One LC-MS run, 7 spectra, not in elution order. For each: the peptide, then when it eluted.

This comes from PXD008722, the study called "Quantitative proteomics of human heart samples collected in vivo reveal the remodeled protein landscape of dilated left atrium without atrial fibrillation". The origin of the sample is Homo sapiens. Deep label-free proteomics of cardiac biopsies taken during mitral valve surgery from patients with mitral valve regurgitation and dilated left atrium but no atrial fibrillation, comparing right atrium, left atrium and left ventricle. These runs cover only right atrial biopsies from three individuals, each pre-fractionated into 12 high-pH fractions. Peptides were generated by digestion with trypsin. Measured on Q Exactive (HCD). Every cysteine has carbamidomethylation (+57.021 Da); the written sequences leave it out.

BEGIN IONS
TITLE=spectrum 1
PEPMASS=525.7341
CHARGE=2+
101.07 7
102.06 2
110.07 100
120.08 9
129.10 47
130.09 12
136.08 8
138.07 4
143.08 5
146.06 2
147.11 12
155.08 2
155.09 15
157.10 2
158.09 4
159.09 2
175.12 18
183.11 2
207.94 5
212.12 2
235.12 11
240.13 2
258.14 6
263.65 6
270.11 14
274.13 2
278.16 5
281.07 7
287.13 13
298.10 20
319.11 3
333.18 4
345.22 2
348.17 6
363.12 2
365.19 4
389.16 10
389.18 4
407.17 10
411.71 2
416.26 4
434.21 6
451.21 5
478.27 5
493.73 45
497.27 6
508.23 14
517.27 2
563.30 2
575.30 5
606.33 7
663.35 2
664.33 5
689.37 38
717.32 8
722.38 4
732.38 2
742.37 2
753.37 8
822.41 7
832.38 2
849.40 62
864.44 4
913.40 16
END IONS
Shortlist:
1. HCM(+15.99)QLW(+3.99)R, 90%
Assignments:
imm. Q	101.07
imm. H	110.07
y1-NH3	158.09
imm. W	159.09
y1	175.12
b2	298.10
y2-NH3	348.17
y2	365.19
internal M(+15.99)QL	389.18
y3	478.27
precursor-CH4SO++	493.73
y4	606.33
y5-CH4SO	689.37
y5	753.37
y6-CH4SO	849.40
y6	913.40
tR = 14.0 min

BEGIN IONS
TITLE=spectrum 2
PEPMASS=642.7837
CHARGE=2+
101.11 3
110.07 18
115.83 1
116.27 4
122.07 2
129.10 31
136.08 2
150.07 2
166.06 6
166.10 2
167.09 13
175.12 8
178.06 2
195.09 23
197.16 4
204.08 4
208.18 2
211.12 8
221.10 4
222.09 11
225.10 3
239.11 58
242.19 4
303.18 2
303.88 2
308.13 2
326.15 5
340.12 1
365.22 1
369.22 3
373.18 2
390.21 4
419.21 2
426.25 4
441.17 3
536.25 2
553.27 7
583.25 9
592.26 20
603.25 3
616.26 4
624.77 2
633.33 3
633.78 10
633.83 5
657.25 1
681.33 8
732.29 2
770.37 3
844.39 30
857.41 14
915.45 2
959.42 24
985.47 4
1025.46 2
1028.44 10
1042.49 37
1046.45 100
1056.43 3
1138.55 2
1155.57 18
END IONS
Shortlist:
1. THSDYQYSQR, 99%
Assignments:
imm. H	110.07
imm. Y	136.08
y1	175.12
a2	211.12
b2-H2O	221.10
internal HS	225.10
b2	239.11
y2	303.18
b3-H2O	308.13
b3	326.15
internal HSD	340.12
y3-NH3	373.18
y3	390.21
b4	441.17
y4-NH3	536.25
y4	553.27
y9-H2O++	583.25
y9++	592.26
precursor-H2O++	633.78
y5	681.33
b6	732.29
y6	844.39
y7	959.42
y8-H2O	1028.44
y8	1046.45
tR = 9.6 min

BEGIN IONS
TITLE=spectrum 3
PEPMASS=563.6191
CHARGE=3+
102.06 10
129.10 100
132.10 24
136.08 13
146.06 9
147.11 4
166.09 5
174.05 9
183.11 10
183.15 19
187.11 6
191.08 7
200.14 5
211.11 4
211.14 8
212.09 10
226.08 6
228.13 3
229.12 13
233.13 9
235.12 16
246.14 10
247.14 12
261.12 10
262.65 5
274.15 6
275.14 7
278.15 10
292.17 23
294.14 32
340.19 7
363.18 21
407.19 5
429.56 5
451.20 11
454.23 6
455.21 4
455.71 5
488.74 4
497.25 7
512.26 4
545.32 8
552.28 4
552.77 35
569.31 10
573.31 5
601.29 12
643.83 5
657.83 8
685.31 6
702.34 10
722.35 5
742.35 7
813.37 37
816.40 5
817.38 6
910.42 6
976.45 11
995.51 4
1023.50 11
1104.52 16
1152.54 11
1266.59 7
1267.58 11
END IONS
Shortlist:
1. KYPYW(+3.99)PHQPIENL, 90%
Assignments:
imm. E	102.06
y1	132.10
imm. Y	136.08
y2-H2O	228.13
y2-NH3	229.12
y2	246.14
b2-H2O	274.15
b2-NH3	275.14
b2	292.17
internal PIE	340.19
internal PHQ	363.18
internal PYW(+3.99)	451.20
internal PIEN	454.23
b7++	488.74
b4	552.28
b8++	552.77
internal PHQPI	573.31
b9++	601.29
b10++	657.83
internal PYW(+3.99)PH	685.31
b11++	722.35
b5	742.35
internal PYW(+3.99)PHQ	813.37
b8	1104.52
tR = 41.8 min

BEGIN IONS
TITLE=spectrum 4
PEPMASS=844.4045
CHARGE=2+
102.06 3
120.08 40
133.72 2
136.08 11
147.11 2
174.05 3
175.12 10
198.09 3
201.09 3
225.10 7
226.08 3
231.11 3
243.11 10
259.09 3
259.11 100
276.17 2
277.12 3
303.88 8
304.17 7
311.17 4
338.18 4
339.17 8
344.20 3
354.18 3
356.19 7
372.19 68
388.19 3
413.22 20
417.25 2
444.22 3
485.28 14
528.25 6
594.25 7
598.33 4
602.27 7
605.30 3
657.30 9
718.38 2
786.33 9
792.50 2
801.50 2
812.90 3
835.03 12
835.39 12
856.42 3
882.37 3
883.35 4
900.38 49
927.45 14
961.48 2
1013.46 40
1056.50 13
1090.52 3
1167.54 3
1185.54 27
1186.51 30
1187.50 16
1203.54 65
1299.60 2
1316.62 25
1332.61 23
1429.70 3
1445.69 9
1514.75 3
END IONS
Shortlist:
1. QNLFQ(+0.98)EAEEFLYR, 99%
Assignments:
imm. E	102.06
imm. F	120.08
imm. Y	136.08
y1	175.12
b2-H2O	225.10
b2-NH3	226.08
b2	243.11
y2	338.18
b3-NH3	339.17
b3	356.19
y4	598.33
precursor-H2O++	835.39
y6	856.42
y7	927.45
y8	1056.50
y9-H2O	1167.54
y9	1185.54
y10	1332.61
y11	1445.69
tR = 58.1 min

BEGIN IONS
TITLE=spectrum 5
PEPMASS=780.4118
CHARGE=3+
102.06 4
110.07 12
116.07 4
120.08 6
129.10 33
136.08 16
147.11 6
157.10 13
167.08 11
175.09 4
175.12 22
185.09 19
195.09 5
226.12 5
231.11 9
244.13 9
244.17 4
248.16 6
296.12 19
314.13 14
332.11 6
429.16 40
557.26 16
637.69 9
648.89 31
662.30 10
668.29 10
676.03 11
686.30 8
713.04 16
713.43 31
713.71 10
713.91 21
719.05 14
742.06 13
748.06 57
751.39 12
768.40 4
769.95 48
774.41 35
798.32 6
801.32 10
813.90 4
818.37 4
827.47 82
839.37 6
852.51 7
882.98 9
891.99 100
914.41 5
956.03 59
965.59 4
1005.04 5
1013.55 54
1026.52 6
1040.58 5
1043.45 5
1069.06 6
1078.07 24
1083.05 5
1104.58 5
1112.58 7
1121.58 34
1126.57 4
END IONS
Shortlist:
1. PSEDKEDIESNLLRPTGVALR, 99%
Assignments:
imm. E	102.06
a2	157.10
b2-H2O	167.08
y1	175.12
b2	185.09
internal DK	244.13
b3-H2O	296.12
b3	314.13
internal SED	332.11
b4	429.16
b5	557.26
y12++	648.89
b6-H2O	668.29
y18+++	676.03
b6	686.30
y7	713.43
y19+++	719.05
y20+++	748.06
y14++	769.95
precursor-H2O+++	774.41
b7	801.32
b14++	813.90
y15++	827.47
y8-NH3	852.51
y16-H2O++	882.98
y16++	891.99
b8	914.41
y17++	956.03
y9-NH3	965.59
y18-NH3++	1005.04
y18++	1013.55
b19++	1026.52
b9	1043.45
y19-H2O++	1069.06
y19++	1078.07
b20++	1083.05
y20-H2O++	1112.58
y20++	1121.58
tR = 44.1 min

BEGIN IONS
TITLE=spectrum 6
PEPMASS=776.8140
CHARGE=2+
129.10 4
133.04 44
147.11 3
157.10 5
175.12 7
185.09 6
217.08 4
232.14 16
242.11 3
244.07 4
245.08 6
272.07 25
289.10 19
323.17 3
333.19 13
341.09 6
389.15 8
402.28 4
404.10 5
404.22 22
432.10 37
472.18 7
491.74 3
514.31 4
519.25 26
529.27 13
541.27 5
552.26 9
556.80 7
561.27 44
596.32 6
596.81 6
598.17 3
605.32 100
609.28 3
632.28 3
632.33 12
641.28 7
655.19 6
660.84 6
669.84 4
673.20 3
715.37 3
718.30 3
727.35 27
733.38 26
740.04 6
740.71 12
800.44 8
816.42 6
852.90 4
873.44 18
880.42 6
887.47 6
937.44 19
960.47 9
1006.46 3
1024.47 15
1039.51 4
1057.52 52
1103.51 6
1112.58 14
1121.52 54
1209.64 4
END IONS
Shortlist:
1. CQ(-17.03)CPSGM(+15.99)TLDATGR, 90%
Assignments:
a1	133.04
internal PS-CO	157.10
y1	175.12
internal PS	185.09
y2	232.14
internal PSG	242.11
a2	244.07
b2	272.07
y3	333.19
internal PSGM(+15.99)	389.15
a3	404.10
y4	404.22
b3	432.10
y5	519.25
y11-CH4SO++	529.27
y11-H2O++	552.26
y11++	561.27
b5-H2O	598.17
y12-CH4SO++	609.28
y12-H2O++	632.28
y6	632.33
y12++	641.28
b6-H2O	655.19
b6	673.20
y7-H2O	715.37
y7	733.38
y8-CH4SO	816.42
y9-CH4SO	873.44
y8	880.42
y9	937.44
y10-CH4SO	960.47
y10-H2O	1006.46
y10	1024.47
y11-CH4SO	1057.52
y11-H2O	1103.51
y11	1121.52
tR = 29.1 min

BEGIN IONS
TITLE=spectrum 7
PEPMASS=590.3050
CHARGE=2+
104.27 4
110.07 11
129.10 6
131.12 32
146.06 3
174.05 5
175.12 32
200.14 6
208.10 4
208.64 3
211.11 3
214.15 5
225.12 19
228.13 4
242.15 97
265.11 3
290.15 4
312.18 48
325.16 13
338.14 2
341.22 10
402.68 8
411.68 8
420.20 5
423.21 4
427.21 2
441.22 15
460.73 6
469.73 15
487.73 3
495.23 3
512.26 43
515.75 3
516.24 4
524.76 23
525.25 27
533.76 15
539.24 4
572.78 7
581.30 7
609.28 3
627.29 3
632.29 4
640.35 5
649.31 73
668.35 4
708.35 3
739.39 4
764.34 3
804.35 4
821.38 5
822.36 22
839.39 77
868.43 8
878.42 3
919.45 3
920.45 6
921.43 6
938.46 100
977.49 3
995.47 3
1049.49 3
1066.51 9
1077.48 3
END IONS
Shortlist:
1. IQVW(+3.99)HAEHR, 90%
Assignments:
imm. H	110.07
y1	175.12
internal QV-CO	200.14
a2	214.15
b2-NH3	225.12
internal QV	228.13
b2	242.15
internal VW(+3.99)	290.15
y2	312.18
y5++	325.16
internal HAE	338.14
b3	341.22
y6-NH3++	411.68
y6++	420.20
y3-H2O	423.21
internal VW(+3.99)H	427.21
y3	441.22
y7-H2O++	460.73
y7++	469.73
y4-NH3	495.23
y4	512.26
y8-H2O++	524.76
y8-NH3++	525.25
y8++	533.76
precursor-H2O++	581.30
y5-NH3	632.29
a5	640.35
y5	649.31
b5	668.35
b6	739.39
y6-H2O	821.38
y6-NH3	822.36
y6	839.39
b7	868.43
y7-H2O	920.45
y7-NH3	921.43
y7	938.46
y8-NH3	1049.49
y8	1066.51
tR = 14.0 min